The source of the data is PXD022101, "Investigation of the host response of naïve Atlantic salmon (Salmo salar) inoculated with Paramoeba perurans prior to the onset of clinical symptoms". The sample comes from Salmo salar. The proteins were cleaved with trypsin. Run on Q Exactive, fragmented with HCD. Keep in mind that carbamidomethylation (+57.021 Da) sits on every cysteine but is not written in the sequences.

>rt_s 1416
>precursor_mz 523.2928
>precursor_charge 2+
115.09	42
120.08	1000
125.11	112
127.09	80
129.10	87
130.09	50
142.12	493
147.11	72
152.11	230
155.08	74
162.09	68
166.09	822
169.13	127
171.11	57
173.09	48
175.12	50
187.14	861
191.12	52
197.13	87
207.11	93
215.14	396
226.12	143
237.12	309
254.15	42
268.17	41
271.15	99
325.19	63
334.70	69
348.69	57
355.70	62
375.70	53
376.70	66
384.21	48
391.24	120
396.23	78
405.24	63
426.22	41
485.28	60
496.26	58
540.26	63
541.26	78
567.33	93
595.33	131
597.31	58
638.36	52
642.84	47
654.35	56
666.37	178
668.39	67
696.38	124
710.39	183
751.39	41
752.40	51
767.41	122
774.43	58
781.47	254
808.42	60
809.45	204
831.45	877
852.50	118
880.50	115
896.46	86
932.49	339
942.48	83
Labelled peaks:
immonium F	120.08
y(1)	166.09
internal VA	171.11
a(2)	187.14
b(2)-H2O	197.13
b(2)	215.14
internal PQ	226.12
y(2)	237.12
b(3)-H2O	254.15
internal GGR	271.15
internal PQV	325.19
b(7)++	355.70
b(8)-H2O++	396.23
b(8)++	405.24
b(5)	485.28
b(7)	710.39
y(7)	774.43
y(8)	831.45
a(9)	852.50
b(9)	880.50
y(9)	932.49
First choice: LTGGRPQVAF - 99%
Monoisotopic mass: 1044.5716 Da
Mass error: -0.6 ppm
Explained intensity: 59%
Source protein: Complement C1q-like protein 2 isoform X1 (LOC106601034, A0A1S3R8C1)
Taxon: Salmo salar
Observed mass: 1044.571 Da
Peptide ends: one end was not made by the enzyme